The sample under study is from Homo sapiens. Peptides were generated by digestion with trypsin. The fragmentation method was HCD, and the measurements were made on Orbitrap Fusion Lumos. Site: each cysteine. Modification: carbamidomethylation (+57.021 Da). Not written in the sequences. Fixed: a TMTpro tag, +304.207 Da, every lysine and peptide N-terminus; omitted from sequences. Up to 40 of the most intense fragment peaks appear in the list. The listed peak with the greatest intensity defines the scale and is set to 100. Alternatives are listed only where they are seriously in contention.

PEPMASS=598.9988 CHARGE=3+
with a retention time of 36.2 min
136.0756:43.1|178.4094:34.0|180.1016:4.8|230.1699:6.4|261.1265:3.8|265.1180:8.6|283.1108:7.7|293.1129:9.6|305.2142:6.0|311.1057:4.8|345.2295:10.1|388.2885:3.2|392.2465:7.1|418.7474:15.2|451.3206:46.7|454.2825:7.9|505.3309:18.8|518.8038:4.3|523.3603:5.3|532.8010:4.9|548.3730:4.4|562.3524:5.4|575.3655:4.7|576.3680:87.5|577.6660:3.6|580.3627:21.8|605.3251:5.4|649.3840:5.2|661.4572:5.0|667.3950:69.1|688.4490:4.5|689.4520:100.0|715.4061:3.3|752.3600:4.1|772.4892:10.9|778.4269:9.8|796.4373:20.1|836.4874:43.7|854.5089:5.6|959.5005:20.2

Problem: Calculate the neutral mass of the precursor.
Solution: The m/z less the proton mass (1.00728), all multiplied by 3, is 1793.975 Da.

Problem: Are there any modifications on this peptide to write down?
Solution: Yes; oxidation on M5.

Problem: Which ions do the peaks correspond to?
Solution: [(136.0756, "immonium Y"), (261.1265, "int(LM[+15.9949])"), (265.1180, "int(YE-CO)"), (283.1108, "int(M[+15.9949]Y-CO)"), (293.1129, "int(YE)"), (305.2142, "cleaved tag"), (311.1057, "int(M[+15.9949]Y)"), (392.2465, "b_1+"), (451.3206, "y_1+"), (505.3309, "b_2+"), (548.3730, "a_3+"), (562.3524, "y_2-H2O+"), (576.3680, "b_3+"), (577.6660, "precursor-CH4SO+++"), (580.3627, "y_2+"), (649.3840, "y_3-H2O+"), (661.4572, "a_4+"), (667.3950, "y_3+"), (689.4520, "b_4+"), (772.4892, "b_5-CH4SO+"), (778.4269, "y_4-H2O+"), (796.4373, "y_4+"), (836.4874, "b_5+"), (959.5005, "y_5+")]

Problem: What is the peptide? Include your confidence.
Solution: SLALM[+15.9949]YESEK - very high

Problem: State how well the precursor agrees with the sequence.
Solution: By calculation the m/z is 598.9983, which means an error of +0.9 ppm.

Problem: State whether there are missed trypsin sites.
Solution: No.

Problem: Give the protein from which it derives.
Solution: Synaptosomal-associated protein 29 (SNAP29, O95721), residues 63 to 72.